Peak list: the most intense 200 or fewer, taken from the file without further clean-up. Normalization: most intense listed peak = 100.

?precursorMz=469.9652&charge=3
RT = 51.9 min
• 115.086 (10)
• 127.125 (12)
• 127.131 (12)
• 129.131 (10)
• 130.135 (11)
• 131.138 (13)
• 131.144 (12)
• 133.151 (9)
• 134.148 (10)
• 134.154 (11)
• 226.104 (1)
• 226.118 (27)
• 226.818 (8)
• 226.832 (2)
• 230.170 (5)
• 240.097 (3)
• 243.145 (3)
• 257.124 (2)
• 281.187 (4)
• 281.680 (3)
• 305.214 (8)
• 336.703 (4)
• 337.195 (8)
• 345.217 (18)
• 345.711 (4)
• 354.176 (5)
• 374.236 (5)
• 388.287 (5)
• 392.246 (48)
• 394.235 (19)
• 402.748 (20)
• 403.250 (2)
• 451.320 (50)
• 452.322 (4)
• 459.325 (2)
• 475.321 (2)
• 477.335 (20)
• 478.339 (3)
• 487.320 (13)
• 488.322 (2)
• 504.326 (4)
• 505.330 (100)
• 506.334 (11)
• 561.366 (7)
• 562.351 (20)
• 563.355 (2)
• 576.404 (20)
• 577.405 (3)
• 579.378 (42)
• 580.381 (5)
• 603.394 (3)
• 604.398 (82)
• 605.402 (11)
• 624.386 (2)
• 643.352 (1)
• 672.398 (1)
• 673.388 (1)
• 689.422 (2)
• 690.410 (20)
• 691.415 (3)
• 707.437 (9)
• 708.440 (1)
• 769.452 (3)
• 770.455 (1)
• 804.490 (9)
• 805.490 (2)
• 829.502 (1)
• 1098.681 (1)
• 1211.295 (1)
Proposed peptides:
1. [TMTpro]-SLVPQQK[TMTpro]	99%
Mods: a TMTpro tag on the N-terminus and a TMTpro tag on K7
Formula: C51[13C]14H112N12[15N]4O17
Monoisotopic mass: 1406.8742 Da
Precursor error: -0.3 ppm
Backbone bonds with an ion: 6 of 6
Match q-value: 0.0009
Protein: Tail-specific protease (prc, Q6MP94)
Protein positions: 662-668
Species: Bdellovibrio bacteriovorus
Peak assignments:
y1	451.320
y2	579.378
y3	707.437
y4	804.490
y4++	402.748
b1	392.246
b2	505.330
b3	604.398
b5	829.502
y2-H2O	561.366
y2-NH3	562.351
y2-NH3++	281.680
y3-H2O	689.422
y3-NH3	690.410
y3-NH3++	345.711
y4-NH3++	394.235
b2-H2O	487.320
a2	477.335
a3	576.404
int(PQ)	226.118
int(QQ)	257.124
int(PQQ)	354.176
intact tag	305.214
reporter	127.125
reporter	127.131
reporter	129.131
reporter	130.135
reporter	131.138
reporter	131.144
reporter	133.151
reporter	134.148
reporter	134.154
y4++ iso1	403.250
y1 iso1	452.322
a2 iso1	478.339
b2-H2O iso1	488.322
b2 iso1	506.334
y2-NH3 iso1	563.355
a3 iso1	577.405
y2 iso1	580.381
b3 iso1	605.402
y3-NH3 iso1	691.415
y3 iso1	708.440
y4 iso1	805.490

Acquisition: The sample material stems from Bdellovibrio bacteriovorus HD100. Sample details: strain: HD100 and K-12 MG1655; material: cell pellet; genotype: wild type; medium: Ca/HEPES buffer. The digestion used trypsin. Analysis was carried out on Orbitrap Fusion Lumos.